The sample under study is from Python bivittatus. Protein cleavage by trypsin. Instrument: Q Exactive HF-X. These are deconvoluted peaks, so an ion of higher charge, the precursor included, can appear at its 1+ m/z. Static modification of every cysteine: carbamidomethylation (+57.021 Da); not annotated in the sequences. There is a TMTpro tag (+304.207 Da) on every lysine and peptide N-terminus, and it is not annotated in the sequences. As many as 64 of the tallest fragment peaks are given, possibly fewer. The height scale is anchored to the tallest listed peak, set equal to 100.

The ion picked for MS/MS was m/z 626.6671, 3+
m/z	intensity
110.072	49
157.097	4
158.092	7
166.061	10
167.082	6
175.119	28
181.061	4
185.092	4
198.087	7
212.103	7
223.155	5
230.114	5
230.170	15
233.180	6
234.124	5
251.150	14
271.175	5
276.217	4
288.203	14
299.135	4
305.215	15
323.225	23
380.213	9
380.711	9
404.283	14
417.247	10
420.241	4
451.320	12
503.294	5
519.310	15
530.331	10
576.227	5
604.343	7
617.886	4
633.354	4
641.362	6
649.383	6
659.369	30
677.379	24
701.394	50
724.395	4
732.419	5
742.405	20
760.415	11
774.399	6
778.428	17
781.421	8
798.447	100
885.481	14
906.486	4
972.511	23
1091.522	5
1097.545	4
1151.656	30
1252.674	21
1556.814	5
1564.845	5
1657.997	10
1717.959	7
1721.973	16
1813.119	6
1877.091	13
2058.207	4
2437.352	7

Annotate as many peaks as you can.
y1 +R at 175.12, y4 +SLQ at 503.29, y5 +T at 604.34, y6 +P at 701.39, y7 +P at 798.45, y8 +S at 885.48, y9 +S at 972.51, b1 +V at 404.28, b2 +N[+0.9840] at 519.31, b4 +GT at 677.38, b5 +T at 778.43, b6 +Q at 906.49, y1-NH3 at 158.09, y7-NH3 at 781.42, b4-H2O at 659.37, b5-H2O at 760.42, a4 at 649.38, int SP-CO at 157.10, int SP-H2O at 167.08, int SP at 185.09, int TQ-H2O at 212.10, int TQ at 230.11, intact tag at 305.22

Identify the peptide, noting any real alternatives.
* VN[+0.9840]GTTQSSPPTSLQR | strong, 95%
* VN[+0.9840]GTTQSSPPTSQLR | very weak, 5%

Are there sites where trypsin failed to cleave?
There are none.